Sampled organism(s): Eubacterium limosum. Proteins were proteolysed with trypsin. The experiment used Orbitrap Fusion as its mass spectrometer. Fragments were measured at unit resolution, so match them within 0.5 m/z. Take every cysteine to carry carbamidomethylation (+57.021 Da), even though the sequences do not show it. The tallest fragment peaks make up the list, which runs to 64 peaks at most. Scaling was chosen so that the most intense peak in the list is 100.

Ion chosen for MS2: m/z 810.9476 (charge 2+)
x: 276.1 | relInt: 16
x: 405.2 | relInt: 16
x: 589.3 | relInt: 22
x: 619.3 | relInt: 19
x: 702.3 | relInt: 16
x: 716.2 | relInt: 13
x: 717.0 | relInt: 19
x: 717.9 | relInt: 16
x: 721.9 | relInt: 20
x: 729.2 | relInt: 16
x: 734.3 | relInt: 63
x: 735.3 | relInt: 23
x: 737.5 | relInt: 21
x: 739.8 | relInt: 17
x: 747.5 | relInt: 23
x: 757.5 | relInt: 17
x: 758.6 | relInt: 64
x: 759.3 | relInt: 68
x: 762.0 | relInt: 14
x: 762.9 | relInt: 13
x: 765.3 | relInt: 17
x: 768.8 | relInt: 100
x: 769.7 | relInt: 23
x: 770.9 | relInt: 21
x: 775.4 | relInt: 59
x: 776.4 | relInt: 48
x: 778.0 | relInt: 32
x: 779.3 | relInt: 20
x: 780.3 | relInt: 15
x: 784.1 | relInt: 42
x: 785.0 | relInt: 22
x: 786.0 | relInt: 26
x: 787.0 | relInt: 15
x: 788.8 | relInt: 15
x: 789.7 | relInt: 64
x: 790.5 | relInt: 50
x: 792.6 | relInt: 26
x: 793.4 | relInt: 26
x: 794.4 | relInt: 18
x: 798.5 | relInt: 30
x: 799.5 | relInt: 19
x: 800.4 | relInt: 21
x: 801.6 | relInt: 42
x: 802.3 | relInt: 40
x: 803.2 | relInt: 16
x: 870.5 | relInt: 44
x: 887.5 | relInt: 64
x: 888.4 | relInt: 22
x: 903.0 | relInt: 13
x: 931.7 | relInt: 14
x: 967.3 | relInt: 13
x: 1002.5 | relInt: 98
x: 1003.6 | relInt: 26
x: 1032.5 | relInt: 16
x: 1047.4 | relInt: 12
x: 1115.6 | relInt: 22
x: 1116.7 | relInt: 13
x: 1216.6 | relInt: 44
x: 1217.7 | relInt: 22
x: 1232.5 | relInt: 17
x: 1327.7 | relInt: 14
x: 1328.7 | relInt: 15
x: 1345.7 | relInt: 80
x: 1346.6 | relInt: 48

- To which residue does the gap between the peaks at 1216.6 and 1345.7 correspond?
  Measured gap 129.1 versus residue mass 129.0: a match to glutamate (E).

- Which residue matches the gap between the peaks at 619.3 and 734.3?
  A gap of 115.0 fits aspartate (D), residue mass 115.0.

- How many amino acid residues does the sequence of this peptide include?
  Number of residues: 14.

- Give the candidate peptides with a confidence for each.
  1. FKETIDQGLSLLEK (confidence 0.99)

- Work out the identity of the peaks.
  1002.5	y9
1345.7	y12
759.3	y7
887.5	y8
734.3	b6
1346.6	y12 iso1
1216.6	y11
801.6	parent-H2O(2+)
1003.6	y9 iso1
735.3	b6 iso1
589.3	y5
1115.6	y10
888.4	y8 iso1
1217.7	y11 iso1
737.5	y13(2+)
619.3	b5
1232.5	b11
405.2	b3
276.1	y2 or b2
702.3	y6
1032.5	b9
1328.7	b12-NH3
1327.7	b12-H2O or y12-H2O
1116.7	y10 iso1

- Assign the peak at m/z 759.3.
  m/z 759.3 is due to y7, that is, the last 7 residues (GLSLLEK), charge 1+.

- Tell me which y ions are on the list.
  y5, y6, y7, y8, y9, y10, y11, y12 and y13.